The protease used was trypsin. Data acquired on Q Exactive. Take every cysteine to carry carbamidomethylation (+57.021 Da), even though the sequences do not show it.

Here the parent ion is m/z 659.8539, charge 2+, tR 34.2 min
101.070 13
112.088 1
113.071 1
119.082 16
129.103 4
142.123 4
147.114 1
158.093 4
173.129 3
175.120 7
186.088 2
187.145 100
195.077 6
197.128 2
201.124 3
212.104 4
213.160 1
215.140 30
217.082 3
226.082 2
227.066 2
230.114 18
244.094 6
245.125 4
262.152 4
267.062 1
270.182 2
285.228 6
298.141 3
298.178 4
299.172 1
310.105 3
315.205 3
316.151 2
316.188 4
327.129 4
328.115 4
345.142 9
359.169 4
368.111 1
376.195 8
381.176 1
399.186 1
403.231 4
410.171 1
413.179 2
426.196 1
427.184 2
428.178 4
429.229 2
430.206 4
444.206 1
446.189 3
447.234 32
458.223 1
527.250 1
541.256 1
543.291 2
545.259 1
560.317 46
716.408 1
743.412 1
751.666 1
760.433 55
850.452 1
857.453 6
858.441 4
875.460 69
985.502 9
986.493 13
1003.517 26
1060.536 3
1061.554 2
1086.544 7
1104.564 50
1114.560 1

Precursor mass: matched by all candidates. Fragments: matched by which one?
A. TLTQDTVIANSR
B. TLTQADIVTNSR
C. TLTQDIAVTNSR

A
Per candidate, the matched b and y ions number 11 for A, 8 for B and 9 for C.

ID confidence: high
Assigned peaks: 187.145 a2+, 875.460 y8+, 760.433 y7+, 1104.564 y10+, 560.317 y5+, 447.234 y4+, 215.140 b2+, 1003.517 y9+, 230.114 internal TQ, 101.070 imm(Q), 986.493 y9-NH3+, 985.502 y9-H2O+, 345.142 internal TQD, 376.195 y3+, 175.120 y1+, 244.094 internal QD, 857.453 y8-H2O+, 262.152 y2+, 298.178 b3-H2O+, 316.188 b3+, 245.125 y2-NH3+, 327.129 internal TQD-H2O, 212.104 internal TQ-H2O, 858.441 y8-NH3+, 359.169 y3-NH3+, 430.206 y4-NH3+, 158.093 y1-NH3+, 298.141 internal DTV-H2O, 173.129 internal TV-CO, 201.124 internal TV, 446.189 internal TQDT, 217.082 internal DT, 186.088 internal AN, 316.151 internal DTV, 543.291 y5-NH3+, 197.128 b2-H2O+, 299.172 internal IAN, 213.160 internal VI, 743.412 y7-NH3+, 458.223 internal LTQD, 112.088 imm(R-NH3)